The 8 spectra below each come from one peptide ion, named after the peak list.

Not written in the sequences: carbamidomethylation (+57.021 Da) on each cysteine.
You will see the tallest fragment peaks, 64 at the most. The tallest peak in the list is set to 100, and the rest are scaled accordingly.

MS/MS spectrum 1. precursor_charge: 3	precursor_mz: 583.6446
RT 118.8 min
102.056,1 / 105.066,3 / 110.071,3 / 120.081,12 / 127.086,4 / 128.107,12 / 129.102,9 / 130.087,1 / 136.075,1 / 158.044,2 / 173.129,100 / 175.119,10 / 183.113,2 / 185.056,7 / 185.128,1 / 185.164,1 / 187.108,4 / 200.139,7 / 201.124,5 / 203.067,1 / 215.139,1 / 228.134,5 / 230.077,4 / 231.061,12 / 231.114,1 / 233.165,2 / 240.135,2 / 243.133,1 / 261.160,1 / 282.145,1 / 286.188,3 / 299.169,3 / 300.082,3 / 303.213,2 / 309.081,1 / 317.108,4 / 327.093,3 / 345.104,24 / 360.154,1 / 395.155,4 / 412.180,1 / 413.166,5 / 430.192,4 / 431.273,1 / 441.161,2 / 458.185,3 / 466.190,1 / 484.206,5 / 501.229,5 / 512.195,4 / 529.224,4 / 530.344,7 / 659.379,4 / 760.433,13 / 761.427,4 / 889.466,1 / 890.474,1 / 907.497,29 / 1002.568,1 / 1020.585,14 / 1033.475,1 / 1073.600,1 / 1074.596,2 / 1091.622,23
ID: SINDN(+0.98)IAIFTEVQKR
Probability: 90%
Other candidates: SIN(+0.98)DNIAIFTEVQKR - 5%
The doubt is over which residue is modified.
Elemental formula: C76H125N21O26
Explained intensity: 75%
Bond coverage: 11 of 14
Organism: Homo sapiens
Fragment matches (top candidate):
- immonium E, 102.056
- immonium F, 120.081
- a(2)+, 173.129
- y(1)+, 175.119
- b(2)-H2O+, 183.113
- internal IA, 185.128
- internal IN-CO, 200.139
- b(2)+, 201.124
- internal DN(+0.98)-CO, 203.067
- internal IN, 228.134
- internal ND, 230.077
- internal DN(+0.98), 231.061
- internal IF-CO, 233.165
- internal IF, 261.160
- y(2)-NH3+, 286.188
- y(2)+, 303.213
- internal NDN(+0.98), 345.104
- b(4)-H2O+, 412.180
- b(4)-NH3+, 413.166
- b(4)+, 430.192
- y(3)+, 431.273
- internal INDN(+0.98), 458.185
- y(4)+, 530.344
- y(5)+, 659.379
- y(6)+, 760.433
- y(7)-NH3+, 890.474
- y(7)+, 907.497
- y(8)-H2O+, 1002.568
- y(8)+, 1020.585
- y(9)-H2O+, 1073.600
- y(9)-NH3+, 1074.596
- y(9)+, 1091.622

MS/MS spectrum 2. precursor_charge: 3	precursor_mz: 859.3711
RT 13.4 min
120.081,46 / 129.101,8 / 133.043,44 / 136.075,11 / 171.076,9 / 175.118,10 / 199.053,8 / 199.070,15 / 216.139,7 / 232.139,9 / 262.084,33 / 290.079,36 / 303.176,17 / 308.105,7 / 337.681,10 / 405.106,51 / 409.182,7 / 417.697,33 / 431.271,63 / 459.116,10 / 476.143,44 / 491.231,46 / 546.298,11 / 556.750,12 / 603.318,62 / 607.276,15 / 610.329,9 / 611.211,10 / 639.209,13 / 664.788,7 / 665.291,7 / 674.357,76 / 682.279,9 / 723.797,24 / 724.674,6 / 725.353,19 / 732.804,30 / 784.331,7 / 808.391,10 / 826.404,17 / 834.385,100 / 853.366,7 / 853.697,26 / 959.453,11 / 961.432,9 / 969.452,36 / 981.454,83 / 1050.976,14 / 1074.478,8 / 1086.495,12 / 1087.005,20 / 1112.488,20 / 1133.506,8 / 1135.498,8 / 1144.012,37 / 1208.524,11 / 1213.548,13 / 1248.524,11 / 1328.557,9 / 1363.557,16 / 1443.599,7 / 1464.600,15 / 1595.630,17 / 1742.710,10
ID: CEDAYPRQIDDTMFCAGDKAGR
Probability: 99%
Elemental formula: C105H162N32O38S3
Explained intensity: 91%
Bond coverage: 18 of 21
Organism: Homo sapiens
Fragment matches:
- immonium F, 120.081
- a(1)+, 133.043
- immonium Y, 136.075
- y(1)+, 175.118
- y(4)++, 216.139
- y(2)+, 232.139
- a(2)+, 262.084
- b(2)+, 290.079
- y(3)+, 303.176
- internal FC, 308.105
- y(7)++, 337.681
- b(3)+, 405.106
- y(8)-NH3++, 409.182
- y(8)++, 417.697
- y(4)+, 431.271
- b(4)+, 476.143
- y(9)++, 491.231
- y(5)+, 546.298
- y(10)++, 556.750
- y(6)+, 603.318
- y(11)++, 607.276
- internal PRQID, 610.329
- a(5)+, 611.211
- b(5)+, 639.209
- y(12)++, 664.788
- y(12)++ M+1, 665.291
- y(7)+, 674.357
- b(11)++, 682.279
- b(12)-H2O++, 723.797
- internal PRQIDD, 725.353
- b(12)++, 732.804
- y(8)+, 834.385
- parent-H2O+++, 853.366
- parent-NH3+++, 853.697
- y(17)++, 969.452
- y(9)+, 981.454
- y(18)++, 1050.976
- y(19)++, 1086.495
- y(19)++ M+1, 1087.005
- y(10)+, 1112.488
- b(9)+, 1133.506
- y(20)-NH3++, 1135.498
- y(20)++, 1144.012
- y(21)++, 1208.524
- y(11)+, 1213.548
- b(10)+, 1248.524
- y(12)+, 1328.557
- b(11)+, 1363.557
- y(13)+, 1443.599
- b(12)+, 1464.600
- b(13)+, 1595.630
- b(14)+, 1742.710

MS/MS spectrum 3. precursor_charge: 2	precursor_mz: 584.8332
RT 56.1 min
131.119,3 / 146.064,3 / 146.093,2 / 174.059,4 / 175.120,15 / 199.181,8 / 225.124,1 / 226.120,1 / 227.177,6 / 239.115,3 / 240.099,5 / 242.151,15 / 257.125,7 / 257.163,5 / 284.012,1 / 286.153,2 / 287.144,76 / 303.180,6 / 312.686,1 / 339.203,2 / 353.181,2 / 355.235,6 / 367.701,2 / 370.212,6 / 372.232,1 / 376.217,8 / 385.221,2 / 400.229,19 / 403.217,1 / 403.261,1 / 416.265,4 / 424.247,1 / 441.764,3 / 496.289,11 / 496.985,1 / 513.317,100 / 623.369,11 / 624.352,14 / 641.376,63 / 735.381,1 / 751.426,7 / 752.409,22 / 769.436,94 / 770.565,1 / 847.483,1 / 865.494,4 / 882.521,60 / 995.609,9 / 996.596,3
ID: (+42.01)-MILQQPLQR
Probability: 99%
Elemental formula: C51H89N15O14S
Explained intensity: 91%
Bond coverage: 8 of 8
Organism: Homo sapiens
Fragment matches:
- a(1)+, 146.064
- b(1)+, 174.059
- y(1)+, 175.120
- internal IL-CO, 199.181
- internal QP, 226.120
- internal IL, 227.177
- internal LQ, 242.151
- internal QQ, 257.125
- y(4)++, 257.163
- y(2)-NH3+, 286.153
- b(2)+, 287.144
- y(2)+, 303.180
- internal QPL, 339.203
- internal ILQ, 355.235
- internal LQQ, 370.212
- a(3)+, 372.232
- y(6)++, 385.221
- b(3)+, 400.229
- y(3)+, 416.265
- y(7)++, 441.764
- y(4)-NH3+, 496.289
- y(4)+, 513.317
- y(5)-NH3+, 624.352
- y(5)+, 641.376
- y(6)-NH3+, 752.409
- y(6)+, 769.436
- y(7)-NH3+, 865.494
- y(7)+, 882.521
- y(8)+, 995.609

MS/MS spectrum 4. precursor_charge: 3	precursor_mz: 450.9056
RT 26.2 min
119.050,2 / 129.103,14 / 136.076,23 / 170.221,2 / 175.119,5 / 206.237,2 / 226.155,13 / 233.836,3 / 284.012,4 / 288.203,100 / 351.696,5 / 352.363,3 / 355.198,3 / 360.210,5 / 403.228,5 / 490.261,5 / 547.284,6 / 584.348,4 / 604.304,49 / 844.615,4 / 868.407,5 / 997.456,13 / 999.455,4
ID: KPKETYGGSDLR
Probability: 99%
Elemental formula: C58H95N17O20
Explained intensity: 83%
Bond coverage: 10 of 11
Organism: Homo sapiens
Fragment matches:
- immonium Y, 136.076
- y(1)+, 175.119
- b(2)+, 226.155
- y(2)+, 288.203
- internal PKE, 355.198
- y(3)+, 403.228
- y(4)+, 490.261
- y(5)+, 547.284
- b(5)+, 584.348
- y(6)+, 604.304
- y(8)+, 868.407
- y(9)+, 997.456

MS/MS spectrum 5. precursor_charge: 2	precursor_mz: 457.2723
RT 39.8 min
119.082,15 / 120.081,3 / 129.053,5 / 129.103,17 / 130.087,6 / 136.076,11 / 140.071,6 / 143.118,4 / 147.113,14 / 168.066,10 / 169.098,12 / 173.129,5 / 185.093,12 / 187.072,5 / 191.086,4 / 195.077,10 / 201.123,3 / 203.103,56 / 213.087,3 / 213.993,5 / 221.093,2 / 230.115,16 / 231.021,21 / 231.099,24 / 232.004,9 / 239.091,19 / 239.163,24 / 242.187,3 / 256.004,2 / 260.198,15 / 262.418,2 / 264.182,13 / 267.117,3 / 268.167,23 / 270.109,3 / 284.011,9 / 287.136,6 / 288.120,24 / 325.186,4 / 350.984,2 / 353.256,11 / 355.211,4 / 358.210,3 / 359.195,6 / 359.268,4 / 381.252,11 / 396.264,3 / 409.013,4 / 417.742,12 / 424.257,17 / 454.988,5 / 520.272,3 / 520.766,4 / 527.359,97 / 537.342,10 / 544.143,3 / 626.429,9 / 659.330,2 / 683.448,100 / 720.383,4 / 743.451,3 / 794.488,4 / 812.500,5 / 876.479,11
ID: TQ(+0.98)GVPAVLK
Probability: 99%
Elemental formula: C41H72N10O13
Explained intensity: 58%
Bond coverage: 7 of 8
Organism: Homo sapiens
Fragment matches:
- y(1)-H2O+, 129.103
- y(1)-NH3+, 130.087
- y(1)+, 147.113
- internal PA, 169.098
- internal Q(+0.98)G, 187.072
- a(2)+, 203.103
- b(2)-H2O+, 213.087
- b(2)+, 231.099
- y(2)-H2O+, 242.187
- y(2)+, 260.198
- y(5)++, 264.182
- internal VPA, 268.167
- b(3)-H2O+, 270.109
- b(3)+, 288.120
- y(3)+, 359.268
- internal PAVL, 381.252
- y(5)+, 527.359
- y(6)+, 626.429
- y(7)+, 683.448
- y(8)+, 812.500

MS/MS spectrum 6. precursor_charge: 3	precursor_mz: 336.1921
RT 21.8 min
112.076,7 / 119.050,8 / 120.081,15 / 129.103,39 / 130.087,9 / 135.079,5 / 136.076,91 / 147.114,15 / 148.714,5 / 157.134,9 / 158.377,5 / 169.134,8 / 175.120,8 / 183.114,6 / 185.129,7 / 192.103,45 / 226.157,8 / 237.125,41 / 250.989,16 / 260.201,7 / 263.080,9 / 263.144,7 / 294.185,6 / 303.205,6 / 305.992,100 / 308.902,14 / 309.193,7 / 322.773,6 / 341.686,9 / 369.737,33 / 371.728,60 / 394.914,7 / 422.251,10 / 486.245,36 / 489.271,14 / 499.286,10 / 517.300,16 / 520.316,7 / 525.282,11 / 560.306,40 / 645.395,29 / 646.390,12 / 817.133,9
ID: YTPKEQLK
Probability: 99%
Elemental formula: C46H75N11O14
Explained intensity: 40%
Bond coverage: 6 of 7
Fragment matches:
- y(1)-H2O+, 129.103
- y(1)-NH3+, 130.087
- immonium Y, 136.076
- y(1)+, 147.114
- a(2)+, 237.125
- y(2)+, 260.201
- y(6)++, 371.728
- y(7)++, 422.251
- y(4)-H2O+, 499.286
- y(4)+, 517.300
- y(5)+, 645.395

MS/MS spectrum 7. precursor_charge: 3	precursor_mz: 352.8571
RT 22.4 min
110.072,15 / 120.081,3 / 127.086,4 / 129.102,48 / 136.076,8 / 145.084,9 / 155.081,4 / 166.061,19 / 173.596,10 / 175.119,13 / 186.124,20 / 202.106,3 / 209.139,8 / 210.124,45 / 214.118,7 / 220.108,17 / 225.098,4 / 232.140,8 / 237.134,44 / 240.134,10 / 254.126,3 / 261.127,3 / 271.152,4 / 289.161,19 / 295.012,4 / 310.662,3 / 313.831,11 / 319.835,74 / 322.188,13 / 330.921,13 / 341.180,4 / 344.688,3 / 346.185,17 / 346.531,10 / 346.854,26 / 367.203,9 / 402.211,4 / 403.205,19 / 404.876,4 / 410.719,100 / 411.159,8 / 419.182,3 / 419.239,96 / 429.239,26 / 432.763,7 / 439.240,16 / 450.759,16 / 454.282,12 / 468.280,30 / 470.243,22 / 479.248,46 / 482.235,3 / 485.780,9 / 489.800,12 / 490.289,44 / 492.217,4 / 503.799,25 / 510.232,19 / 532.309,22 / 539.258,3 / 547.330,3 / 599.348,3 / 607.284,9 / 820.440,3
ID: VHSGEKPFR
Probability: 99%
Elemental formula: C47H73N15O13
Explained intensity: 52%
Bond coverage: 7 of 8
Organism: Homo sapiens
Fragment matches:
- immonium H, 110.072
- immonium F, 120.081
- y(1)+, 175.119
- a(2)+, 209.139
- y(3)++, 210.124
- internal HS, 225.098
- b(2)+, 237.134
- b(6)-H2O++, 310.662
- y(8)+++, 319.835
- y(2)+, 322.188
- parent-H2O+++, 346.854
- y(6)++, 367.203
- y(3)-NH3+, 402.211
- y(7)++, 410.719
- internal HSGE, 411.159
- y(3)+, 419.239
- y(8)-H2O++, 470.243
- y(8)++, 479.248
- a(5)+, 482.235
- b(5)-H2O+, 492.217
- b(5)+, 510.232
- y(4)+, 547.330

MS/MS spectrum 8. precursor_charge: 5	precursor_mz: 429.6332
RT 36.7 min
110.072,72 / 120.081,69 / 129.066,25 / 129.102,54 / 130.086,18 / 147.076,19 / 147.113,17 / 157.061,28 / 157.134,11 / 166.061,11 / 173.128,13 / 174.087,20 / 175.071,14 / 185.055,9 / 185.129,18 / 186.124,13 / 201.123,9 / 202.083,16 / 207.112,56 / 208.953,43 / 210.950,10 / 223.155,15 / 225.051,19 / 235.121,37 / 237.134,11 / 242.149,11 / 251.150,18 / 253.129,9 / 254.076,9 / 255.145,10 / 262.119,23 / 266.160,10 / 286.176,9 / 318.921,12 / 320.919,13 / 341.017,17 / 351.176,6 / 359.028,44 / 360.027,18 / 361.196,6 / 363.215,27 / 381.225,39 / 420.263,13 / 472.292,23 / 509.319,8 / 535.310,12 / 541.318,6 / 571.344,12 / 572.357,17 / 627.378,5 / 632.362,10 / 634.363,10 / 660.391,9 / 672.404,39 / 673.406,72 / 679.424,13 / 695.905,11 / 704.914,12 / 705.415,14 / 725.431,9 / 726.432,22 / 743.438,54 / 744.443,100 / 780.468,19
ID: NSSSFNVHIQIHTGIKPHK
Probability: 90%
Elemental formula: C95H150N30O27
Explained intensity: 32%
Bond coverage: 8 of 18
Organism: Homo sapiens
Fragment matches:
- immonium H, 110.072
- immonium F, 120.081
- y(1)-H2O+, 129.102
- y(1)-NH3+, 130.086
- y(1)+, 147.113
- a(2)+, 174.087
- b(2)-NH3+, 185.055
- b(2)+, 202.083
- y(2)-H2O+, 266.160
- internal NVH, 351.176
- y(3)-H2O+, 363.215
- y(3)+, 381.225
- y(4)+, 509.319
- y(14)+++, 541.318
- y(11)-H2O++, 627.378
- y(6)+, 679.424
- y(12)-H2O++, 695.905
- y(12)++, 704.914
- y(12)++ M+1, 705.415
- y(7)+, 780.468

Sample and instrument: Species of origin: Homo sapiens. Digest: trypsin. Fragmentation type: HCD.